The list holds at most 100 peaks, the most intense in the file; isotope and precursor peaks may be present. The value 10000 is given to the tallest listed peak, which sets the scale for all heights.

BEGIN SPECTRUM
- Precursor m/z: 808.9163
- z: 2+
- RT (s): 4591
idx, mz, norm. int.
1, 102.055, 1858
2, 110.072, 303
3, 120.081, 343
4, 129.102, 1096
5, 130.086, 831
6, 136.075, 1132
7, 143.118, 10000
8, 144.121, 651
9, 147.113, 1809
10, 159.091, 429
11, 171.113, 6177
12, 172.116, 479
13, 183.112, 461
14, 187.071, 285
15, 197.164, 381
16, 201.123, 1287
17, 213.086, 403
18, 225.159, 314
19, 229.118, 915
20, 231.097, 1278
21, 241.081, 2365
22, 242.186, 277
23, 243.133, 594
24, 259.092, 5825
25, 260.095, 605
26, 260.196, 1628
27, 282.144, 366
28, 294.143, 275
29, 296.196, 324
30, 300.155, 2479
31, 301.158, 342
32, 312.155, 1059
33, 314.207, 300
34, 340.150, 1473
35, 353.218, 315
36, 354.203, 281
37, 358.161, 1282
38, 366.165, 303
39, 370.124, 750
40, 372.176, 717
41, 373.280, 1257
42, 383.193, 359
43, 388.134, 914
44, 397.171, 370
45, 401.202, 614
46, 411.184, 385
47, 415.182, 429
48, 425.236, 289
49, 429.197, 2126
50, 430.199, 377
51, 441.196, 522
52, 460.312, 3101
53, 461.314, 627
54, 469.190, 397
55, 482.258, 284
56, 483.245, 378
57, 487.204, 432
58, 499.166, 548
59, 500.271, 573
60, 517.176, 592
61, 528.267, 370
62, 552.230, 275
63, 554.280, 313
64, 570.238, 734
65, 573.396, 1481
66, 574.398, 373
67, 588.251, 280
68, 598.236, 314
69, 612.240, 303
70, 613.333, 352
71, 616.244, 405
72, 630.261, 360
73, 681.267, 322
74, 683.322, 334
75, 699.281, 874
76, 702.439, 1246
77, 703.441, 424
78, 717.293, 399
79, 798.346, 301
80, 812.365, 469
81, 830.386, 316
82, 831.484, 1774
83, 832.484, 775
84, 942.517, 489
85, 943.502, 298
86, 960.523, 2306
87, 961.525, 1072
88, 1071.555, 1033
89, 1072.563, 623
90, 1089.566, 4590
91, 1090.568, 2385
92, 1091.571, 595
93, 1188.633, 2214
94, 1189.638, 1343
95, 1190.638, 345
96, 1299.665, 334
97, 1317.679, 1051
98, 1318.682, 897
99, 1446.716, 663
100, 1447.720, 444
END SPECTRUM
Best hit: GIEEVEEEELSLLK
Probability: 99%
Next best: none in contention
Modifications: none
Molecular formula: C70H117N15O28
Calculated monoisotopic mass: 1615.8192 Da
Mass error: -0.7 ppm
Explained intensity: 84%
Bond coverage: 12 of 13
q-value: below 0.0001
Protein: RNA cytidine acetyltransferase (l(1)G0020, Q9W3C1)
Residues: 644-657
Taxon: Drosophila melanogaster
Matched peaks: 147.113: y1 | 260.196: y2 | 373.280: y3 | 460.312: y4 | 573.396: y5 | 702.439: y6 | 831.484: y7 | 960.523: y8 | 1089.566: y9 | 1188.633: y10 | 1317.679: y11 | 1446.716: y12 | 171.113: b2 | 300.155: b3 | 429.197: b4 | 528.267: b5 | 129.102: y1-18 | 130.086: y1-17 | 242.186: y2-18 | 942.517: y8-18 | 943.502: y8-17 | 1071.555: y9-18 | 1299.665: y11-18 | 282.144: b3-18 | 411.184: b4-18 | 143.118: a2 | 401.202: a4 | 500.271: a5 | 183.112: int(LS-18) | 201.123: int(LS) | 229.118: int(EV) | 231.097: int(EE-28) | 241.081: int(EE-18) | 243.133: int(IE) | 259.092: int(EE) | 296.196: int(LSL-18) | 314.207: int(LSL) | 340.150: int(EEV-18) | 358.161: int(EEV) | 370.124: int(EEE-18) | 372.176: int(IEE) | 388.134: int(EEE) | 487.204: int(EEVE) | 517.176: int(EEEE) | 102.055: immonium E | 144.121: a2 iso1 | 172.116: b2 iso1 | 260.095: int(EE) iso1 | 301.158: b3 iso1 | 430.199: b4 iso1 | 461.314: y4 iso1 | 574.398: y5 iso1 | 703.441: y6 iso1 | 832.484: y7 iso1 | 961.525: y8 iso1 | 1072.563: y9-18 iso1 | 1090.568: y9 iso1 | 1091.571: y9 iso2 | 1189.638: y10 iso1 | 1190.638: y10 iso2 | 1318.682: y11 iso1 | 1447.720: y12 iso1

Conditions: Sample species: Drosophila melanogaster. Enzyme: trypsin. Instrument = Q Exactive; fragmentation = HCD.